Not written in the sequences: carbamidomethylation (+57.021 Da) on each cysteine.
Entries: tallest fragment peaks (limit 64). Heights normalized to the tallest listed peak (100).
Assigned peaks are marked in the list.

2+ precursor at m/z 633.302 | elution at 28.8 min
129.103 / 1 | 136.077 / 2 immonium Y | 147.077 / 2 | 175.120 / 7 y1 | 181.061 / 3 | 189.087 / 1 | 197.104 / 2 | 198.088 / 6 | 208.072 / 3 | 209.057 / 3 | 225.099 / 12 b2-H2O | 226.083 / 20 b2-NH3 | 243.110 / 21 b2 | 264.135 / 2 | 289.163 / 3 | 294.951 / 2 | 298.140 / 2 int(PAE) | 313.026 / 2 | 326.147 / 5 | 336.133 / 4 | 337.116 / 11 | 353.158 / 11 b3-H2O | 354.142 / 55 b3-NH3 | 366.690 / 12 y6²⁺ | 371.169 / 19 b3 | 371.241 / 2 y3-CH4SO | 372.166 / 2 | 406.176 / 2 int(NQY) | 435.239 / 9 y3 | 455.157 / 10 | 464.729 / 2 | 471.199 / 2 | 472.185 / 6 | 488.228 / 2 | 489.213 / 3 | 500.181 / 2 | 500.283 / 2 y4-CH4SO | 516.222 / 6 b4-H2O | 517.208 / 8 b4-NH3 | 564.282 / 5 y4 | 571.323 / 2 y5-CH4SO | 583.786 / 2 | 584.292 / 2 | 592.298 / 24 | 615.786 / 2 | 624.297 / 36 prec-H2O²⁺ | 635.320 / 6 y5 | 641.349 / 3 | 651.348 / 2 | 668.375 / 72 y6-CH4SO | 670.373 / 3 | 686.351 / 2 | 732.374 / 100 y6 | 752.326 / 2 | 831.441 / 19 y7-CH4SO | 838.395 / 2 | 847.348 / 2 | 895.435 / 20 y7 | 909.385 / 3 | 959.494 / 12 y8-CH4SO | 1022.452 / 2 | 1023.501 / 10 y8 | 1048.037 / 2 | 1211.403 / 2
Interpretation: QNQYPAELM[+15.9949]R
Probability: 0.99
Also possible: none
Modifications: oxidation on M9 | Formula: C53H84N16O18S | Monoisotopic mass: 1264.5870 Da | Explained intensity: 78% | Backbone bonds with an ion: 7 of 9 | Protein: DNA replication licensing factor MCM7 (MCM7, P33993) | Protein positions: 123-132 | Species: Homo sapiens | Stretches of unproven order: Q1-N2, L8-M9

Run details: Sample source (organism): Homo sapiens. The peptide ions were fragmented by HCD.